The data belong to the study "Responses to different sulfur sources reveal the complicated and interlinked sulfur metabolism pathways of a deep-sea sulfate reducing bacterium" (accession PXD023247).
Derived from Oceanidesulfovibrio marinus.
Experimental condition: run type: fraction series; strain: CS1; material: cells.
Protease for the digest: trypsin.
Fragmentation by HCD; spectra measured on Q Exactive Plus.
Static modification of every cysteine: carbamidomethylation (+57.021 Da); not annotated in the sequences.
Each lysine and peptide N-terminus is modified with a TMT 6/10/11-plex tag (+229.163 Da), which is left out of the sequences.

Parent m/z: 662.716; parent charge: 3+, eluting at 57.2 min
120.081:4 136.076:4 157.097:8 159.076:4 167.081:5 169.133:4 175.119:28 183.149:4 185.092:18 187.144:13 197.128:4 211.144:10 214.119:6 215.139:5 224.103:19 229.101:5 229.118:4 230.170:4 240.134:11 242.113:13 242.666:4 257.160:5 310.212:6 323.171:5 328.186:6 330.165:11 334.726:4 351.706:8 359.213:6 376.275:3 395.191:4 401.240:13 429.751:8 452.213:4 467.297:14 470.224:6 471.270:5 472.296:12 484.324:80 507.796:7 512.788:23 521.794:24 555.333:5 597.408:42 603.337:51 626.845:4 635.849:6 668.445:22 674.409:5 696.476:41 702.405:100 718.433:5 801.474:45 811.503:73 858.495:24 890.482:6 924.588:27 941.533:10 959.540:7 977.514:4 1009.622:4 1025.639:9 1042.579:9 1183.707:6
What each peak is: 120.081 imm. F; 175.119 y1; 230.170 whole tag; 334.726 y6++; 668.445 y6; 718.433 b4; 890.482 b6; 977.514 b7; 1009.622 y9
Sequences that fit:
1. FEVIGDSPMLPVIALR (90%)
Formula: C89[13C]4H153N20[15N]O24S | Calculated monoisotopic mass: 1985.1223 Da | Bonds covered: 5 of 15 | Measured neutral mass: 1985.126 Da